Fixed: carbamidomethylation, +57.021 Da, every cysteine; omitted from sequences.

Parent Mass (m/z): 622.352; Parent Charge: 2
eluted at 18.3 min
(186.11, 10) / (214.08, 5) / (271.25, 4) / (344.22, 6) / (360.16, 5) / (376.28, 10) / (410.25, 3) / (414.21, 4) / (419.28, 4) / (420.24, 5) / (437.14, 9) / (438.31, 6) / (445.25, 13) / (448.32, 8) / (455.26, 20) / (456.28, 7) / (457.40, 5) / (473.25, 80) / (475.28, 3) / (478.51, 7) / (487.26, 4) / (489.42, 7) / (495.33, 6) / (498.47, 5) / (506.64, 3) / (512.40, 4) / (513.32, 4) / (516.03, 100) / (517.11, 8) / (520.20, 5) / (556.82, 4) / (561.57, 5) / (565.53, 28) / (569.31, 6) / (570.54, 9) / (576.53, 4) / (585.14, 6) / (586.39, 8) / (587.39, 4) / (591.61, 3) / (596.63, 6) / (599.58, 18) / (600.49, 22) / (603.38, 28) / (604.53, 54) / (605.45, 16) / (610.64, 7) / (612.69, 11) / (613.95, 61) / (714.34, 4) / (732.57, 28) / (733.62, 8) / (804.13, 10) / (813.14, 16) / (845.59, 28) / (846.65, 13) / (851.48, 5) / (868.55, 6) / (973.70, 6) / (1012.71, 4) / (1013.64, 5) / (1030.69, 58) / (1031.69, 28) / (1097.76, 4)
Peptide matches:
  NVGQIDQITKK	confident
Modifications: none | Theoretical neutral mass: 1242.6932 Da | Source protein: Putative sensory transducer protein YfmS (yfmS, O06477) | Protein's organism: Bacillus subtilis | Precursor neutral mass: 1242.689 Da | Peptide ends: one end was not made by the enzyme
Matched peaks:
186.11	a2
214.08	b2
271.25	b3
376.28	y3
489.42	y4
495.33	b5-17
512.40	b5
516.03	y9^2
565.53	y10^2
599.58	y5-18 or a6
600.49	y5-17
732.57	y6
733.62	y6 M+1
845.59	y7
846.65	y7 M+1
851.48	b8-17
868.55	b8
973.70	y8
1012.71	y9-18
1013.64	y9-17
1030.69	y9
1031.69	y9 M+1
1097.76	b10

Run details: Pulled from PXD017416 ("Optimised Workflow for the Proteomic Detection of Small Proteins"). The sample under study is from Bacillus subtilis subsp. subtilis str. 168. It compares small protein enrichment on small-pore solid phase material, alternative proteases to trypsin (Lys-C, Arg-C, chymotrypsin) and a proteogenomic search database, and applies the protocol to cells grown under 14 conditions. Sample details: strain: 168 trp+; material: cells (intracellular proteins); extract: Arg-C digest; method: LTQ Orbitrap Elite, CID. Proteolysis: trypsin. These are CID spectra. Low-resolution MS/MS; allow 0.5 m/z on fragment masses.